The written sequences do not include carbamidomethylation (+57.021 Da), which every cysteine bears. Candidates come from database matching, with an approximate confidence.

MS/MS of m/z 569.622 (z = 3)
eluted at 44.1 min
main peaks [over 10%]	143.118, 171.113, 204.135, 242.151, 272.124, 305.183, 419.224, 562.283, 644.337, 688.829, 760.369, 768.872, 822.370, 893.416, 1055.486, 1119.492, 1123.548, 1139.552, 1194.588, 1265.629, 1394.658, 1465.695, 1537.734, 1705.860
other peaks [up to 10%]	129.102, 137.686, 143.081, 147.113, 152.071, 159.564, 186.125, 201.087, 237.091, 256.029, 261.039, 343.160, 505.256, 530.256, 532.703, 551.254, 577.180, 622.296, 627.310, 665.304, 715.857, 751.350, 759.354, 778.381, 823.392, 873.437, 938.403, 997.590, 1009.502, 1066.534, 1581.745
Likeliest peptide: AVAAEAAGGHLDPQNTGK
Chance of being right: 0.99
Theoretical neutral mass: 1705.8384 Da; Backbone bonds with an ion: 14 of 17; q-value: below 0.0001; Neutral mass: 1705.844 Da
Identified fragments: y6 at 644.337, a2 at 143.118, y13 at 1265.629, y16^2 at 768.872, y14 at 1394.658, b2 at 171.113, y15 at 1465.695, y12 at 1194.588, y11 at 1123.548, b3 at 242.151, y11^2 at 562.283, AAE internal at 272.124, y2 at 204.135, y3 at 305.183, y14-H2O^2 at 688.829, y16-NH3^2 at 760.369, y4 at 419.224, y9 at 1009.502, y7 at 759.354, y1-H2O at 129.102, y10 at 1066.534, AAEA internal at 343.160, y6-NH3 at 627.310, AA internal at 143.081, AE internal at 201.087, y9^2 at 505.256, y1 at 147.113, y5-NH3 at 530.256, y2-H2O at 186.125

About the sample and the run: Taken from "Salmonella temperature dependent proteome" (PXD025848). organism=Salmonella enterica subsp. enterica serovar Typhimurium str. 14028S. Conditions of this sample: strain: 14028s (NCTC 12023); genotype: wild type; material: whole cell lysate; treatment: growth temperature 20 °C; medium: LB medium. Proteolysis was carried out with trypsin. Acquisition was done on Q Exactive.